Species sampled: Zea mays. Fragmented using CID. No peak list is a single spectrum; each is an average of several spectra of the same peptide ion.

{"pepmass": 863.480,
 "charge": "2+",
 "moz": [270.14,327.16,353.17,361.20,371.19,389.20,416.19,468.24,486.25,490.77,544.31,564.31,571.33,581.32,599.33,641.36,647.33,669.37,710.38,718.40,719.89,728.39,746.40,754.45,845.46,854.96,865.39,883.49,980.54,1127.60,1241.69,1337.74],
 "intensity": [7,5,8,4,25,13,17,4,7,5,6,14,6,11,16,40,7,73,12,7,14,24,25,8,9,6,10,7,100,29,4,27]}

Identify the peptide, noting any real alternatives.
1) VSTTPIFPEIPLGQAR (secure, 99%)

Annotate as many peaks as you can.
mz,ion
641.36,y6
754.45,y7
883.49,y8
980.54,y9
490.77,y9^2
1127.60,y10
564.31,y10^2
1337.74,y12
669.37,y12^2
719.89,y13^2
389.20,b4
486.25,b5
599.33,b6
746.40,b7
270.14,b3-H2O
371.19,b4-H2O
468.24,b5-H2O
581.32,b6-H2O
728.39,b7-H2O
361.20,a4
571.33,a6
718.40,a7
854.96,parent-NH3^2

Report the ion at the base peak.
The peak at m/z 980.54 belongs to y9, i.e. the last 9 residues (PEIPLGQAR), charge 1+.

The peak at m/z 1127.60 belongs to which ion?
The peak at m/z 1127.60 is the ion y10, which here means the last 10 residues (FPEIPLGQAR), charge 1+.

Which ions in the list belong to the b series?
b4, b5, b6 and b7.